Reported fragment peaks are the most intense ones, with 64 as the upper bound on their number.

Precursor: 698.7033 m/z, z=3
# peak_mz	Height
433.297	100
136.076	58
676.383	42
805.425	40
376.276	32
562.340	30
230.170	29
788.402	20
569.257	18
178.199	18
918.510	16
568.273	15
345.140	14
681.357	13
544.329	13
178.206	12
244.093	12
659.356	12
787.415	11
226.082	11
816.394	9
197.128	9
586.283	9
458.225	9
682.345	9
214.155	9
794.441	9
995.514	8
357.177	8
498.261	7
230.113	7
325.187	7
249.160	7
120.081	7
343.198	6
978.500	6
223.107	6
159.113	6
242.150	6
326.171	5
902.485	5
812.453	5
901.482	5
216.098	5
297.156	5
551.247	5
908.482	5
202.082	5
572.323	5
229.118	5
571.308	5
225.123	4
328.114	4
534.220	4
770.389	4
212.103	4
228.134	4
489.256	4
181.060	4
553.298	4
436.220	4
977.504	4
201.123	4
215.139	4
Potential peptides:
1) QLTQDLLNSYIENEGK(+229.16) [99%]
PTMs: a TMT 6/10/11-plex tag on K16
Chemical formula: C88[13C]4H149N22[15N]O32
Mass error: +1.8 ppm
Matched intensity: 82%
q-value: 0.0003
From protein: Heat shock 70 kDa protein 4L (Hspa4l, P48722)
Protein positions: 591-606
Residues whose order the peaks leave open: Q1-L2, Q4-D5, N8-Y10
Labelled peaks: 376.276 is y1 | 433.297 is y2 | 562.340 is y3 | 676.383 is y4 | 805.425 is y5 | 918.510 is y6 | 242.150 is b2 | 343.198 is b3 | 586.283 is b5 | 812.453 is b7 | 544.329 is y3-H2O | 659.356 is y4-NH3 | 787.415 is y5-H2O | 788.402 is y5-NH3 | 901.482 is y6-NH3 | 225.123 is b2-NH3 | 325.187 is b3-H2O | 326.171 is b3-NH3 | 568.273 is b5-H2O | 569.257 is b5-NH3 | 681.357 is b6-H2O | 682.345 is b6-NH3 | 794.441 is b7-H2O | 908.482 is b8-H2O | 995.514 is b9-H2O | 214.155 is a2 | 197.128 is int LT-H2O | 201.123 is int DL-CO | 202.082 is int NS | 212.103 is int TQ-H2O | 215.139 is int LT | 216.098 is int QD-CO | 228.134 is int LN | 229.118 is int DL | 230.113 is int TQ | 244.093 is int QD | 345.140 is int TQD | 357.177 is int QDL | 458.225 is int LTQD | 136.076 is Y immonium | 230.170 is whole tag | 902.485 is y6-NH3 isotope

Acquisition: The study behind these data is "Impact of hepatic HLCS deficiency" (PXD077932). The sample comes from Mus musculus. Sample conditions: run type: fraction series; material: liver; genotype: Hlcs floxed; time: 24 h fasted; tmt mix: eGFP-injected control and iCre-injected Hlcs liver knockout; fraction: 18. The proteins were cleaved with trypsin. Fragment spectra were generated by HCD and measured on Orbitrap Fusion Lumos.